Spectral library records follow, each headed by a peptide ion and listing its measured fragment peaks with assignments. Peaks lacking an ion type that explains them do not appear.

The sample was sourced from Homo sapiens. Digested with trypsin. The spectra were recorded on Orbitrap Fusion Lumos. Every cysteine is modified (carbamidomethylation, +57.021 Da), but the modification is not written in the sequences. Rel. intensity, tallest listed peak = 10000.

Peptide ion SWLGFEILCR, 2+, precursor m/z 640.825
120.081 (907) = imm(F)
158.094 (306) = y1-NH3
159.091 (686) = imm(W)
175.118 (978) = y1
246.123 (6040) = a2
274.118 (7437) = b2
318.123 (573) = y2-NH3
335.149 (616) = y2
447.220 (420) = internal-LGFE
448.232 (916) = y3
561.318 (1740) = y4
690.359 (1757) = y5
837.427 (1501) = y6
894.449 (10000) = y7
1007.532 (6904) = y8
P(correct): 99%